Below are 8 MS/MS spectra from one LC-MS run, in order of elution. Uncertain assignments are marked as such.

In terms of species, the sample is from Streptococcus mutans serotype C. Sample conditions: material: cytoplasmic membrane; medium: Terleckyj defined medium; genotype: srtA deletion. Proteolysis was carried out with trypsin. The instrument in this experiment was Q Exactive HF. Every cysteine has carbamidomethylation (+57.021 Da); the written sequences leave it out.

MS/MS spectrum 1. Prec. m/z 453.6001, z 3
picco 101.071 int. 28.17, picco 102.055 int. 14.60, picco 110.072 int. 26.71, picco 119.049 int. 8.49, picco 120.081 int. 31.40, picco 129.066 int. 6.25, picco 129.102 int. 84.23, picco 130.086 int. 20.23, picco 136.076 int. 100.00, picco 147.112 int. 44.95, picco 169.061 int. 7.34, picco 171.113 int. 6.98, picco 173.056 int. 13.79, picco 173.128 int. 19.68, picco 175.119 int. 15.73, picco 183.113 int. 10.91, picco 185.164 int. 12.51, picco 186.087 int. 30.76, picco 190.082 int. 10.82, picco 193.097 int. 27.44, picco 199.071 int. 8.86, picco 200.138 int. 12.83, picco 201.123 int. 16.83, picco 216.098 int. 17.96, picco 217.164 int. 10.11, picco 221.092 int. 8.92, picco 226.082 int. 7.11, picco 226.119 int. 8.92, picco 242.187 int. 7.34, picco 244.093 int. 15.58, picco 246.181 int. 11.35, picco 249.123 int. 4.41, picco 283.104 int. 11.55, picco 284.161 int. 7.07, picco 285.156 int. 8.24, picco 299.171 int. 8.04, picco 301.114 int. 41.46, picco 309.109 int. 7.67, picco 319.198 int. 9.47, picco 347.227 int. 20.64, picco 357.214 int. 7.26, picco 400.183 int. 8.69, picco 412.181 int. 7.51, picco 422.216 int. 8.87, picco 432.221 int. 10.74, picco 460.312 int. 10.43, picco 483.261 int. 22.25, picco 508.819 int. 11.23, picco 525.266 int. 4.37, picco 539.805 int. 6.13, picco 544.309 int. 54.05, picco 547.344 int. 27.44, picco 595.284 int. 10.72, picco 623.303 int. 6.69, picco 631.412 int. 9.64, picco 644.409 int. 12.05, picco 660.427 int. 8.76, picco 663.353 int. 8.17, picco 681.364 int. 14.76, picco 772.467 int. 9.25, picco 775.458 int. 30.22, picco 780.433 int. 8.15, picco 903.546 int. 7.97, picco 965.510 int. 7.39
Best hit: NEVLKDISLTVK
How sure: 99%
Chemical formula: C60H107N15O20 | Precursor error: -2.4 ppm | Protein's organism: Streptococcus mutans
Assigned peaks: 147.112 is y1; 246.181 is y2; 347.227 is y3; 460.312 is y4; 547.344 is y5; 660.427 is y6; 775.458 is y7; 903.546 is y8; 508.819 is y9^2; 244.093 is b2; 129.102 is y1-H2O; 130.086 is y1-NH3; 226.082 is b2-H2O; 284.161 is b5-NH3^2; 216.098 is a2; 357.214 is int. LKD; 102.055 is immonium E
Apparently also in the isolation window: DGQVIGYLGQVHPQTAK (4+, m/z 453.49): 173.056 is b2; 301.114 is b3; 319.198 is y3; 400.183 is b4; 544.309 is y5; 681.364 is y6; 780.433 is y7; 965.510 is y9

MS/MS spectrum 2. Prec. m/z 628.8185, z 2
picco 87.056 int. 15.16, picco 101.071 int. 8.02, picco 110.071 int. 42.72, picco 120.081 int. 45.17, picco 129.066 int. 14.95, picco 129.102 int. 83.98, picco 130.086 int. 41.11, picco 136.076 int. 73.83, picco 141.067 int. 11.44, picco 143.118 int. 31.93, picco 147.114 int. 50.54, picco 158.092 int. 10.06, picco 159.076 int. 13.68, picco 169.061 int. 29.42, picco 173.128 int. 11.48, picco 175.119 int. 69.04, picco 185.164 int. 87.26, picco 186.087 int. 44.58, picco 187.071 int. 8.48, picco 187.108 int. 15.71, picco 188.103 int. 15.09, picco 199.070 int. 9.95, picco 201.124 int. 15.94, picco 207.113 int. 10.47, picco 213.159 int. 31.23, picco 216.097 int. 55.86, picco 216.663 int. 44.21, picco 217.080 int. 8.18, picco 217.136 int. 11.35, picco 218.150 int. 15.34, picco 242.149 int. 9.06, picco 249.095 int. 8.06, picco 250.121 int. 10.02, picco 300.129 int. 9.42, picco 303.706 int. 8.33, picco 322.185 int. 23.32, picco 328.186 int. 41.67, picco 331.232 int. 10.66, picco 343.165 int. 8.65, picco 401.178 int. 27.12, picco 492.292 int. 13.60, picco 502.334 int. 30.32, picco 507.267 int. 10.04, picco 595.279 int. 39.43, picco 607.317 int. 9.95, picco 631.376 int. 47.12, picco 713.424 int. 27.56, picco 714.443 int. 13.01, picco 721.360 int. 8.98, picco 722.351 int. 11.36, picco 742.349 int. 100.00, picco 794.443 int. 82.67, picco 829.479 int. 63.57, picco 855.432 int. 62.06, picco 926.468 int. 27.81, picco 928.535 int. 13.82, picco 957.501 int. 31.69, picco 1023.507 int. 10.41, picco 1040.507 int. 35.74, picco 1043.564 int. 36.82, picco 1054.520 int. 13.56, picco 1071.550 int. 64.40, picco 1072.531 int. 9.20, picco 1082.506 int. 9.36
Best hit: GQNYYETLIR
How sure: 99%
Chemical formula: C56H85N15O18 | Precursor error: +2.2 ppm | Protein's organism: Streptococcus mutans
Assigned peaks: 175.119 is y1; 502.334 is y4; 631.376 is y5; 794.443 is y6; 957.501 is y7; 1071.550 is y8; 186.087 is b2; 300.129 is b3; 1082.506 is b9; 1054.520 is y8-NH3; 169.061 is b2-NH3; 158.092 is a2; 87.056 is immonium N; 101.071 is immonium Q; 136.076 is immonium Y

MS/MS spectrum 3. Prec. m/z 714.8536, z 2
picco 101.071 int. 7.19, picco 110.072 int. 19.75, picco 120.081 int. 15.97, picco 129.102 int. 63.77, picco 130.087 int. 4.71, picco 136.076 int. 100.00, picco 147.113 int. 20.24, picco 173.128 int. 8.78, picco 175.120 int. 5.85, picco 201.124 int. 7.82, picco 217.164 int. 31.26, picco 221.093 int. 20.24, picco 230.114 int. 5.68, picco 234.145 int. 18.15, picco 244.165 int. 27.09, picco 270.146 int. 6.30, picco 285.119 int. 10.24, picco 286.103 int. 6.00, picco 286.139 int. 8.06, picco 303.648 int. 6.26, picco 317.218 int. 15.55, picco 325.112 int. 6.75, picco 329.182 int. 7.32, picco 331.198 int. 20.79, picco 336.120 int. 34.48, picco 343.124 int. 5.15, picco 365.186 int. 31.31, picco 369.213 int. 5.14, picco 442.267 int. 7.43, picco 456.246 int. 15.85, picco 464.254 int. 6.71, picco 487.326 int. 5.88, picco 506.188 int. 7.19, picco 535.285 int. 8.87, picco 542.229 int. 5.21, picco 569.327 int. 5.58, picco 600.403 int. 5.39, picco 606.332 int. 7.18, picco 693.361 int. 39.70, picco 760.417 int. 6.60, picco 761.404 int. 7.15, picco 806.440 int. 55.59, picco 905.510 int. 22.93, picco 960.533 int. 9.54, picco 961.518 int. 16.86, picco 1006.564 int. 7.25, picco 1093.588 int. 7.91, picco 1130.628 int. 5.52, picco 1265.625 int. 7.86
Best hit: YGDSTVLSAAVMSK
How sure: 99%
Chemical formula: C61H101N15O22S | Precursor error: -2.8 ppm | Protein's organism: Streptococcus mutans
Assigned peaks: 147.113 is y1; 234.145 is y2; 365.186 is y3; 464.254 is y4; 535.285 is y5; 606.332 is y6; 693.361 is y7; 806.440 is y8; 905.510 is y9; 1006.564 is y10; 1093.588 is y11; 1265.625 is y13; 221.093 is b2; 336.120 is b3; 129.102 is y1-H2O; 130.087 is y1-NH3; 506.188 is b5-H2O; 173.128 is int. TV-CO; 201.124 is int. TV; 230.114 is int. SAA; 329.182 is int. SAAV; 136.076 is immonium Y

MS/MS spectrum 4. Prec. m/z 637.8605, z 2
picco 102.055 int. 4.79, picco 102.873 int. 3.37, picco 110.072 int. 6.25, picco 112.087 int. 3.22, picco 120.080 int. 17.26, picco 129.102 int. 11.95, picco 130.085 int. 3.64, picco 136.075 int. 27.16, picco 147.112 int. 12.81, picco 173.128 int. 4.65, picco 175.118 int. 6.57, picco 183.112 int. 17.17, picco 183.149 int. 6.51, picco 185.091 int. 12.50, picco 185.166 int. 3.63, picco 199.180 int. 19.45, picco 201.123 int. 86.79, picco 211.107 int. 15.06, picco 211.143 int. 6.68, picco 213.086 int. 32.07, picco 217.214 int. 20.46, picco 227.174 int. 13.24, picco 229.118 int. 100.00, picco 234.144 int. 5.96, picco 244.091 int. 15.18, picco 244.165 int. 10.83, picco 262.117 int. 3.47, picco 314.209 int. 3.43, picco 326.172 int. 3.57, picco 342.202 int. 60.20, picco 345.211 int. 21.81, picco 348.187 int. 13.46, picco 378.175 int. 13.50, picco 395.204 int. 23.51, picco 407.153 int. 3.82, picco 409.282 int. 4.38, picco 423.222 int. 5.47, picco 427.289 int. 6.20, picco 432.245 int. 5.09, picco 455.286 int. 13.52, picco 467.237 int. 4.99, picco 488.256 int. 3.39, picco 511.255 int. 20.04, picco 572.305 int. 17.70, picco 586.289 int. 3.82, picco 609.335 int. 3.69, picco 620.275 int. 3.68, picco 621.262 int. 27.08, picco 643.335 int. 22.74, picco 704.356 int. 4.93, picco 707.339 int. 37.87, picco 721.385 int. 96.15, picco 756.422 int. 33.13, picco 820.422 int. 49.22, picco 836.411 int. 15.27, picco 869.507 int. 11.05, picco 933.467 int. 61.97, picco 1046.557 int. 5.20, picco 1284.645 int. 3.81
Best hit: IDLIIAGM(+15.99)SPTK
How sure: 90%
Chemical formula: C56H99N13O18S | Precursor error: +8.8 ppm | Protein's organism: Streptococcus mutans
Assigned peaks: 147.112 is y1; 345.211 is y3; 432.245 is y4; 707.339 is y7; 820.422 is y8; 229.118 is b2; 342.202 is b3; 455.286 is b4; 129.102 is y1-H2O; 130.085 is y1-NH3; 756.422 is y8-CH4SO; 869.507 is y9-CH4SO; 572.305 is y11-H2O^2; 211.107 is b2-H2O; 201.123 is a2; 314.209 is a3; 427.289 is a4
Apparently also in the isolation window: EVLPDPLYNSK (2+, m/z 637.83): 234.144 is y2; 348.187 is y3; 721.385 is y6; 836.411 is y7; 933.467 is y8; 1046.557 is y9

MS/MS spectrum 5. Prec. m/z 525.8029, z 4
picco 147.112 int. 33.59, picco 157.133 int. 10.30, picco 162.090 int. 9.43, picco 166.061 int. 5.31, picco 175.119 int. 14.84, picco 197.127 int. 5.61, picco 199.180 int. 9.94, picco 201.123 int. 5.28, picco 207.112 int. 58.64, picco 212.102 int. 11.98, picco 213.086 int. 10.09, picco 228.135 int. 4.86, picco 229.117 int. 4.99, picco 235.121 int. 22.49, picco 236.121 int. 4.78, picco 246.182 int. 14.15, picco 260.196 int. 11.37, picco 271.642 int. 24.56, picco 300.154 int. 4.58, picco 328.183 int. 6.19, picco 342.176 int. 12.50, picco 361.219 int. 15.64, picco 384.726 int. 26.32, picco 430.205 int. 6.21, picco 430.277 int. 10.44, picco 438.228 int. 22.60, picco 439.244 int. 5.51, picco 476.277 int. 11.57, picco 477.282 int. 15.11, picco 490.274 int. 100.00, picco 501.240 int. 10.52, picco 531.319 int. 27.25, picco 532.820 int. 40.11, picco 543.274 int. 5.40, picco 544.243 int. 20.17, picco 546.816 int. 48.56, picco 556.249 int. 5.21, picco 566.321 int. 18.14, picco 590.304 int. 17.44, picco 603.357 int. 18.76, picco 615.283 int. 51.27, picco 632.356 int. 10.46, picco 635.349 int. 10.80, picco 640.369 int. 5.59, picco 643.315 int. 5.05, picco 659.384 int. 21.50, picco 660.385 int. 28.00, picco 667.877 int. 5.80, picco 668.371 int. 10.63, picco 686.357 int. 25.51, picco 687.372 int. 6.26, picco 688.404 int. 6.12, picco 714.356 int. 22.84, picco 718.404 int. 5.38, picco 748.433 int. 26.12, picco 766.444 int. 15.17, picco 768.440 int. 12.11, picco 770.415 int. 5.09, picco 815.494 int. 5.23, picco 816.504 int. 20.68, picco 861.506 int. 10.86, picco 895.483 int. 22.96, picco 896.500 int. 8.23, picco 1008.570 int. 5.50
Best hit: VEELALLAPLHNKANAAGIR
How sure: 60%
Assigned peaks: 175.119 is y1; 815.494 is y16^2; 229.117 is b2; 768.440 is b7; 328.183 is y7-NH3^2; 201.123 is a2

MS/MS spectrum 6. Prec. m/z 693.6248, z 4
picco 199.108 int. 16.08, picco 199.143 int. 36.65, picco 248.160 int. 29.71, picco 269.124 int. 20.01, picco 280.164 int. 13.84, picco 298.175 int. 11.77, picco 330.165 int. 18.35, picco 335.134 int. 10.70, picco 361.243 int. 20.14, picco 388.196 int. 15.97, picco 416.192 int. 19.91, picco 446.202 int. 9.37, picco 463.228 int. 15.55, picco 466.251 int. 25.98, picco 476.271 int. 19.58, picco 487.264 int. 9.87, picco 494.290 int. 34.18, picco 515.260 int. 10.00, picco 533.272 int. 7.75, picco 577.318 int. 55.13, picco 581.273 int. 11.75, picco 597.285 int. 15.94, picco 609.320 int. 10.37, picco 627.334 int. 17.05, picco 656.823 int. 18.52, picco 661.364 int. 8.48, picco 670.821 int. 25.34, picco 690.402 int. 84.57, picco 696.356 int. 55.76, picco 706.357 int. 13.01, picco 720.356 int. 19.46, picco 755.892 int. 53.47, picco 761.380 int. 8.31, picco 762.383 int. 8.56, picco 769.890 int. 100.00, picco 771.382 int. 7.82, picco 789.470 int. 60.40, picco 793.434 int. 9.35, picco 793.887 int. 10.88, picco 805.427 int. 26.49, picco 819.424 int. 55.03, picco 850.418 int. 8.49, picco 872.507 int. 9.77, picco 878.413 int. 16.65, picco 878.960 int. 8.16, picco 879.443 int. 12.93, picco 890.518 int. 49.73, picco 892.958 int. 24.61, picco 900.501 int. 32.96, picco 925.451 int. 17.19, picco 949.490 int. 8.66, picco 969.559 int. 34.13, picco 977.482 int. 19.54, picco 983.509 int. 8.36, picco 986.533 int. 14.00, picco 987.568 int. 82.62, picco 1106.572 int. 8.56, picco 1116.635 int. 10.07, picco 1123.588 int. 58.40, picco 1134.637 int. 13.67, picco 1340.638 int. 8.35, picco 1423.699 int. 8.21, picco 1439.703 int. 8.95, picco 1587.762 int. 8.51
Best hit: VVYGNKPIDHPGNFVFPTVLTDITK
How sure: 99%
Chemical formula: C130H199N31O36 | Precursor error: +0.2 ppm | Protein's organism: Streptococcus mutans
Assigned peaks: 248.160 is y2; 361.243 is y3; 476.271 is y4; 577.318 is y5; 690.402 is y6; 789.470 is y7; 890.518 is y8; 987.568 is y9; 494.290 is y9^2; 1134.637 is y10; 199.143 is b2; 533.272 is b5; 661.364 is b6; 986.533 is b9; 1123.588 is b10; 696.356 is b13^2; 769.890 is b14^2; 819.424 is b15^2; 892.958 is b16^2; 872.507 is y8-H2O; 969.559 is y9-H2O; 1116.635 is y10-H2O; 515.260 is b5-H2O; 761.380 is b14-NH3^2; 199.108 is int. PT; 269.124 is int. PGN; 280.164 is int. PTV-H2O; 298.175 is int. PTV; 330.165 is int. LTD; 335.134 is int. YGN; 416.192 is int. PGNF; 463.228 is int. YGNK; 627.334 is int. PTVLTD

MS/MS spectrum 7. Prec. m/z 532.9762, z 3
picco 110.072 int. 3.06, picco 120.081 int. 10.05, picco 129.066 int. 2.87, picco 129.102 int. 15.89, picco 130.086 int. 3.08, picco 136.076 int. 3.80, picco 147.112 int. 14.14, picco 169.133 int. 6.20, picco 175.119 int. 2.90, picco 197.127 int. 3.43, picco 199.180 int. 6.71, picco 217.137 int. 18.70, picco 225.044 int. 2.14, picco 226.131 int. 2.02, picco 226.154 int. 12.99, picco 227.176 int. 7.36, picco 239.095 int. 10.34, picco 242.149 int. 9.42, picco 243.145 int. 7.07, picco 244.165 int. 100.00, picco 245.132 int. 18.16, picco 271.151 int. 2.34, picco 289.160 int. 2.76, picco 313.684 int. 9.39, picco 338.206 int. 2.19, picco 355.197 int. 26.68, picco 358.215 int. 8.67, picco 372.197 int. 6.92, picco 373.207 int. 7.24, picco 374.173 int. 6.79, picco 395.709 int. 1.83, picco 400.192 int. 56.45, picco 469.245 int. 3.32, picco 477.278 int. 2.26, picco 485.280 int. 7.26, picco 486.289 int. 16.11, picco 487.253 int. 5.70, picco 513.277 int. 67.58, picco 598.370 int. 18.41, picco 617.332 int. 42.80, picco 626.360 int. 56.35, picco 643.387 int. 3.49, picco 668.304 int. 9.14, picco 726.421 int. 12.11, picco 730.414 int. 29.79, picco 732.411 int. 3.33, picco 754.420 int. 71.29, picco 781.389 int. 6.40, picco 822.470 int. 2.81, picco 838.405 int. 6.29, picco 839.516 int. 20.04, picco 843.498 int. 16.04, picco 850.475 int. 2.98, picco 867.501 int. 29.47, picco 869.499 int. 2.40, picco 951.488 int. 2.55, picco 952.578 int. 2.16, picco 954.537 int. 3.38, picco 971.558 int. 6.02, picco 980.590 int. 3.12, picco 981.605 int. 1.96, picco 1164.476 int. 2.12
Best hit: RNEILQLLMLEPK
How sure: 99%
Chemical formula: C71H125N19O20S | Precursor error: -0.1 ppm | Protein's organism: Streptococcus mutans
Assigned peaks: 147.112 is y1; 244.165 is y2; 373.207 is y3; 486.289 is y4; 617.332 is y5; 730.414 is y6; 843.498 is y7; 971.558 is y8; 271.151 is b2; 400.192 is b3; 513.277 is b4; 626.360 is b5; 313.684 is b5^2; 754.420 is b6; 867.501 is b7; 980.590 is b8; 129.102 is y1-H2O; 130.086 is y1-NH3; 226.154 is y2-H2O; 355.197 is y3-H2O; 954.537 is y8-NH3; 477.278 is y8-H2O^2; 850.475 is b7-NH3; 372.197 is a3; 485.280 is a4; 598.370 is a5; 726.421 is a6; 199.180 is int. IL-CO; 217.137 is int. LM-CO; 227.176 is int. IL; 242.149 is int. LQ; 245.132 is int. LM; 358.215 is int. LLM; 374.173 is int. MLE

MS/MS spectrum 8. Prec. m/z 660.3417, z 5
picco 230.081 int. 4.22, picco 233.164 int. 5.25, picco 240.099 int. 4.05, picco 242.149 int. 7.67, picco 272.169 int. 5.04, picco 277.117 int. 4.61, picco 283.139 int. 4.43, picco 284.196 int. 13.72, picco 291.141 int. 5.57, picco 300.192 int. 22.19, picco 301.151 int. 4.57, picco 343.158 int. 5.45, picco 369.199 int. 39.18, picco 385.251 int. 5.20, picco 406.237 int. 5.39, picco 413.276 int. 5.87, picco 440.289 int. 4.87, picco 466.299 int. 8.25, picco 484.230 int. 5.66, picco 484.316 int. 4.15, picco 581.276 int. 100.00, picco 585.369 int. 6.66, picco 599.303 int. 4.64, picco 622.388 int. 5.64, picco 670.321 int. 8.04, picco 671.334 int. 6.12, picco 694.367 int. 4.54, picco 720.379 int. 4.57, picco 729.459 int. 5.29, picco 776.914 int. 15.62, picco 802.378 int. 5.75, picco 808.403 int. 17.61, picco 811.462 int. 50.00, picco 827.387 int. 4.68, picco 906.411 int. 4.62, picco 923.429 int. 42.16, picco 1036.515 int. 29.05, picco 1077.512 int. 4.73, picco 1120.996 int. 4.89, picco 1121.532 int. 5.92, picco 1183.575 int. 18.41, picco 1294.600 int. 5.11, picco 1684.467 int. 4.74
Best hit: TVVLAVGVNSVEGYKDNIQQFIDNLPDGHR
How sure: 90%
Chemical formula: C145H229N41O47 | Precursor error: -2.1 ppm | Protein's organism: Streptococcus mutans
Assigned peaks: 369.199 is y3; 484.230 is y4; 581.276 is y5; 291.141 is y5^2; 694.367 is y6; 808.403 is y7; 923.429 is y8; 1036.515 is y9; 1183.575 is y10; 300.192 is b3; 413.276 is b4; 484.316 is b5; 906.411 is y8-NH3; 1294.600 is y11-NH3; 1121.532 is y19-NH3^2; 466.299 is b5-H2O; 622.388 is b7-H2O; 242.149 is int. IQ; 283.139 is int. VNS-H2O; 284.196 is int. VLA; 301.151 is int. VNS; 343.158 is int. DNI